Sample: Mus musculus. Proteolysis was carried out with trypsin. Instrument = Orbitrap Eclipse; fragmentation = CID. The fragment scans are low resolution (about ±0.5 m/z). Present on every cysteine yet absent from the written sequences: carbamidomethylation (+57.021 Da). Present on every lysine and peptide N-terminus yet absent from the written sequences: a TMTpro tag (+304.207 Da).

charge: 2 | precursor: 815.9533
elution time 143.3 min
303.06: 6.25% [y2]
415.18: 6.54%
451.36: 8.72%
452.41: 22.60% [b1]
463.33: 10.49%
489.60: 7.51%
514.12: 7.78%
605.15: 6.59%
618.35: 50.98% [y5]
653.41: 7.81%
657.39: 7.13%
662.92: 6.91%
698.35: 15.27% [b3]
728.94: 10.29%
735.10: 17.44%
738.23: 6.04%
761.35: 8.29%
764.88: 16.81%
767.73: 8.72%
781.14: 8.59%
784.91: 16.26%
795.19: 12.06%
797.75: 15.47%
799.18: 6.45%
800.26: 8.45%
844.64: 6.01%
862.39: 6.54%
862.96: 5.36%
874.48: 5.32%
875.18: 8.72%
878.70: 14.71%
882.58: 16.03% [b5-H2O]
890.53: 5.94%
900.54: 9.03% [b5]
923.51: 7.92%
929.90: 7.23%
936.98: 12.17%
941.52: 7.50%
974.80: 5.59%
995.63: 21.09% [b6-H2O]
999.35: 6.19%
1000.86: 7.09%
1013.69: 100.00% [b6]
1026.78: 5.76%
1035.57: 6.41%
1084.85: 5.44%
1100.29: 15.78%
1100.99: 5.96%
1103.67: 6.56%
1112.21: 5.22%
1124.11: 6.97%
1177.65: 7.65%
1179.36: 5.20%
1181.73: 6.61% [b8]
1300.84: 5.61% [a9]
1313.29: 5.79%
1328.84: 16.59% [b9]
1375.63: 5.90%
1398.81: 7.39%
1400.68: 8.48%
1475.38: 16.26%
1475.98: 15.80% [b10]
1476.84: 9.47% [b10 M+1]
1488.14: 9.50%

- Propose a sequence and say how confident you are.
  FFVTTLPAFFH (very strong)

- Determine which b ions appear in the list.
  b1, b3, b5, b6, b8, b9 and b10.

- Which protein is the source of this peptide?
  Thioredoxin-related transmembrane protein 4 (Tmx4, Q8C0L0), residues 99 to 109.

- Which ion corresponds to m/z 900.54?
  The ion at m/z 900.54 is b5, corresponding to the first 5 residues (FFVTT), charge 1+.